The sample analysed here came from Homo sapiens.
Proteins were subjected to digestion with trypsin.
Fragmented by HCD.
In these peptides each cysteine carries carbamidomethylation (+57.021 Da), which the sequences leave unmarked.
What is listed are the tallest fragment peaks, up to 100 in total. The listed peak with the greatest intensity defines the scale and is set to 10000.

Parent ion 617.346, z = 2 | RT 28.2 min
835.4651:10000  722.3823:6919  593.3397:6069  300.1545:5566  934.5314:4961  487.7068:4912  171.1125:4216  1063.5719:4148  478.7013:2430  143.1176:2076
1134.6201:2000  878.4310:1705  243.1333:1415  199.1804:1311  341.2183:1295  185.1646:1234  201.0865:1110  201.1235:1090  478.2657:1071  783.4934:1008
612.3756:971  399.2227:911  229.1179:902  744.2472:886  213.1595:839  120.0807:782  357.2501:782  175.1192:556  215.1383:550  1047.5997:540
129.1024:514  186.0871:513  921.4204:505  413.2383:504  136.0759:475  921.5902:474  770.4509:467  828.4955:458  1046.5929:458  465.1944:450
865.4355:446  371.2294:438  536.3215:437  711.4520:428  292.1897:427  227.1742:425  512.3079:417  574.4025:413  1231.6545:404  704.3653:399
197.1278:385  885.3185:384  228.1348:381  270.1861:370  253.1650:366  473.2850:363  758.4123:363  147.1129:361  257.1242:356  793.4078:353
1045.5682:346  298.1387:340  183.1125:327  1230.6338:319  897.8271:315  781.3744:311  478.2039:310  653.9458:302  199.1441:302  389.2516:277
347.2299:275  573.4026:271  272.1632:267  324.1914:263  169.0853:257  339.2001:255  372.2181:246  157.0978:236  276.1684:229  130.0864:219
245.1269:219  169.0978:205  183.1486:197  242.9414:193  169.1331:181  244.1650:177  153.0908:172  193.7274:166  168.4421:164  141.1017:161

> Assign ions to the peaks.
y(1) +R at 175.1192, y(2) +T at 276.1684, y(3) +I at 389.2516, y(4) +F at 536.3215, y(5) +G at 593.3397, y(6) +E at 722.3823, y(7) +L at 835.4651, y(8) +V at 934.5314, y(9) +Q(+0.98) at 1063.5719, y(10) +A at 1134.6201, b(2) +VA at 171.1125, b(3) +Q(+0.98) at 300.1545, b(4) +V at 399.2227, b(5) +L at 512.3079, y(3)-NH3 at 372.2181, y(6)-H2O at 704.3653, y(9)-H2O at 1045.5682, a(2) at 143.1176, a(3) at 272.1632, a(4) at 371.2294, int VL-CO at 185.1646, int IT-H2O at 197.1278, int AQ(+0.98) at 201.0865, int Q(+0.98)V-CO at 201.1235, int VL at 213.1595, int IT at 215.1383, int Q(+0.98)V at 229.1179, int LE at 243.1333, int AQ(+0.98)VL at 413.2383, immonium F at 120.0807

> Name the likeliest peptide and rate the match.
{"VAQ(+0.98)VLEGFITR": 0.99}